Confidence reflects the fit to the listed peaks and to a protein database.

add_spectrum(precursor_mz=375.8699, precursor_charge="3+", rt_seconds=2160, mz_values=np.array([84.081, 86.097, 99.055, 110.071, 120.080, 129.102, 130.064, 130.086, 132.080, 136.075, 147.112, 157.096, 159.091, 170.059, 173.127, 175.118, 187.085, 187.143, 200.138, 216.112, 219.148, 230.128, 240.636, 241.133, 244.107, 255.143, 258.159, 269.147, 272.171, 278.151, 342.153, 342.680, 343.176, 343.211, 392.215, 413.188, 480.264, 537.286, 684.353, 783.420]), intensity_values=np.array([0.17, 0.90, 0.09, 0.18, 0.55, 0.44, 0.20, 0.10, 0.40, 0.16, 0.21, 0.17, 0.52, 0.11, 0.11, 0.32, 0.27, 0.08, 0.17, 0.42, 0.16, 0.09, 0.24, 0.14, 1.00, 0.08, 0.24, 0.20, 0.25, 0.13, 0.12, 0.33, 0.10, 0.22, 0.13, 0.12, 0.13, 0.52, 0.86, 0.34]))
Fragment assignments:
| m/z | ion |
|---|---|
| 175.12 | y1 |
| 272.17 | y2 |
| 343.21 | y3 |
| 480.26 | y4 |
| 240.64 | y4 2+ |
| 537.29 | y5 |
| 269.15 | y5 2+ |
| 684.35 | y6 |
| 342.68 | y6 2+ |
| 783.42 | y7 |
| 392.22 | y7 2+ |
| 157.10 | b2 |
| 343.18 | b3 |
| 255.14 | y2-NH3 |
| 129.10 | a2 |
| 216.11 | internal GW-CO |
| 244.11 | internal GW |
| 342.15 | internal FGH |
| 413.19 | internal FGHA |
| 110.07 | imm H |
| 120.08 | imm F |
| 159.09 | imm W |
Candidate: VGWVFGHAPR (confidence 0.99)
Mods: none
Formula: C54H76N16O11
Calculated monoisotopic mass: 1124.5879 Da
Mass error: -0.1 ppm
Matched intensity: 66%
Source protein: MPN domain-containing protein (PTTT1_LOCUS44252, A0A8J9TKL9)
Protein positions: 265-274
Organism: Phaeodactylum tricornutum
Precursor neutral mass: 1124.588 Da
Residues whose order the peaks leave open: V1-G2

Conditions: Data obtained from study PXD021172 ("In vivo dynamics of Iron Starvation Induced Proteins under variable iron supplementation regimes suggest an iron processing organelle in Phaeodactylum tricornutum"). organism=Phaeodactylum tricornutum. The protein sample was treated with trypsin for digestion. Spectra were acquired on Q Exactive Plus.